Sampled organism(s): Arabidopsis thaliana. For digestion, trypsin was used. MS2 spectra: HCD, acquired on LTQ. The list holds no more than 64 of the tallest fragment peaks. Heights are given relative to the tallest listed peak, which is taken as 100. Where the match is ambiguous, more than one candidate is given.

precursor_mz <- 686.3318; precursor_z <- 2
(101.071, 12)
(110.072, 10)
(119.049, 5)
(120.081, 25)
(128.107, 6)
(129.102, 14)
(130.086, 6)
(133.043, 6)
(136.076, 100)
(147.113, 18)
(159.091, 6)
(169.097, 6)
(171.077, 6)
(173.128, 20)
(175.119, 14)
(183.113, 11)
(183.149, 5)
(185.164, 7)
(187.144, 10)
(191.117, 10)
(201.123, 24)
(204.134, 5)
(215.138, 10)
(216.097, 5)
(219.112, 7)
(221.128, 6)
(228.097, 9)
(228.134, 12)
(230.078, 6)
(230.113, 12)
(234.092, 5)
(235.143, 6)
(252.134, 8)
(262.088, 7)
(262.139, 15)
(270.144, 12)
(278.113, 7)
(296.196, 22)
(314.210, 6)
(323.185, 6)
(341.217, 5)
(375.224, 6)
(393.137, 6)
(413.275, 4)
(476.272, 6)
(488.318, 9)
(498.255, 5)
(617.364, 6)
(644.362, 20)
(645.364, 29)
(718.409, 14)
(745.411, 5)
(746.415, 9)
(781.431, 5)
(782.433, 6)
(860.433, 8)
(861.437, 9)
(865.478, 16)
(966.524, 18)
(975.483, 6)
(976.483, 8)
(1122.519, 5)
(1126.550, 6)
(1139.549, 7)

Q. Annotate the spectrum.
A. y(1) +R 175.12, y(4) +SII 488.32, y(5) +E 617.36, y(6) +T 718.41, y(7) +F 865.48, y(8) +T 966.52, y(9) +C(cam) 1126.55, b(3)-H2O 228.10, F immonium 120.08, C(cam) immonium 133.04

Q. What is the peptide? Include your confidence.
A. GSTC(cam)TFTESIIR (confidence 0.99)